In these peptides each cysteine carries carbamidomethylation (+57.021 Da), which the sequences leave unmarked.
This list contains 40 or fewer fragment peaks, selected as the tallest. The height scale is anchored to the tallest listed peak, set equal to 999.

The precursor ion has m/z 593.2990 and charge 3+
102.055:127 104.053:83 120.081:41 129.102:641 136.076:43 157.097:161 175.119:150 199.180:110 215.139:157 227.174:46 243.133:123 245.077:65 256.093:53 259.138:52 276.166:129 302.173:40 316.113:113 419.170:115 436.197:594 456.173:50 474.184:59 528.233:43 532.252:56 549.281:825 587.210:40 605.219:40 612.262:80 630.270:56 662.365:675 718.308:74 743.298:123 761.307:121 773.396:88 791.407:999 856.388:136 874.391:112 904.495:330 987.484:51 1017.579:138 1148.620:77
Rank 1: GVGTDEAMLIEILCTR, probability 99%
Calculated monoisotopic mass: 1776.8750 Da
Error: +0.1 ppm
Bond coverage: 10 of 15
Source protein: Annexin A13 (Anxa13, Q99JG3)
Location: 102-117
Observed mass: 1776.875 Da
Peaks accounted for:
- 102.055: imm. E
- 104.053: imm. M
- 129.102: a2
- 157.097: b2
- 175.119: y1
- 199.180: internal-LI-28
- 215.139: internal-IE-28
- 227.174: internal-LI
- 243.133: internal-IE
- 245.077: internal-DE
- 259.138: y2-17
- 276.166: y2
- 316.113: internal-DEA
- 419.170: y3-17
- 436.197: y3
- 532.252: y4-17
- 549.281: y4
- 612.262: b7-18
- 630.270: b7
- 662.365: y5
- 743.298: b8-18
- 761.307: b8
- 773.396: y6-18
- 791.407: y6
- 856.388: b9-18
- 874.391: b9
- 904.495: y7
- 987.484: b10
- 1017.579: y8
- 1148.620: y9

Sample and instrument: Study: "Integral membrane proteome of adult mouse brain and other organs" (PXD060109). The sample was prepared from Mus musculus. Sample conditions: genotype: wild type; material: intestine; extract: integral membrane fraction (carbonate-extracted); time: adult. Digest: trypsin.